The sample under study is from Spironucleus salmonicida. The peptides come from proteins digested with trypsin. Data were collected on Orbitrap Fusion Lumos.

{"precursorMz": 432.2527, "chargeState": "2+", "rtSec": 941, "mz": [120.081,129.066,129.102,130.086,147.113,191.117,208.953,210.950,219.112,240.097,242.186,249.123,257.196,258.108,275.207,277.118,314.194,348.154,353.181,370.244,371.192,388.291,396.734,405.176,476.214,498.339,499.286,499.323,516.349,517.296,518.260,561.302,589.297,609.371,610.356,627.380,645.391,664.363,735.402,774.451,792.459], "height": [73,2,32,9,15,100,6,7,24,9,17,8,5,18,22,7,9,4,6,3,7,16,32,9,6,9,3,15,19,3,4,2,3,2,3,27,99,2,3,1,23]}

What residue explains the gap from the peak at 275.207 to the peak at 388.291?
It works out to 113.084, which fits leucine or isoleucine (L/I) (residue mass 113.084).

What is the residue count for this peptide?
A total of 7 residues.

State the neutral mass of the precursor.
That works out to 862.491 Da: (m/z − 1.00728) × 2.

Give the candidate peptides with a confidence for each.
AFEQLKK, probability 99%

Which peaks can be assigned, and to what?
120.081 [F immonium] | 129.102 [y1-H2O] | 130.086 [y1-NH3] | 147.113 [y1] | 191.117 [a2] | 219.112 [b2] | 240.097 [internal-EQ-H2O] | 242.186 [internal-LK] | 249.123 [internal-FE-CO] | 257.196 [y2-H2O] | 258.108 [internal-EQ] | 275.207 [y2] | 277.118 [internal-FE] | 314.194 [y5-H2O^2] | 348.154 [b3] | 353.181 [internal-EQL-H2O] | 370.244 [internal-QLK] | 371.192 [internal-EQL] | 388.291 [y3] | 396.734 [y6^2] | 405.176 [internal-FEQ] | 476.214 [b4] | 498.339 [y4-H2O] | 499.286 [internal-EQLK] | 499.323 [y4-NH3] | 516.349 [y4] | 518.260 [internal-FEQL] | 561.302 [a5] | 589.297 [b5] | 627.380 [y5-H2O] | 645.391 [y5] | 774.451 [y6-H2O] | 792.459 [y6]

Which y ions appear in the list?
y1, y2, y3, y4, y5 and y6.

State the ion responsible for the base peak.
The peak at m/z 191.117 is a2: the first 2 residues (AF), charge 1+, minus CO.

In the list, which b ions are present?
b2, b3, b4 and b5.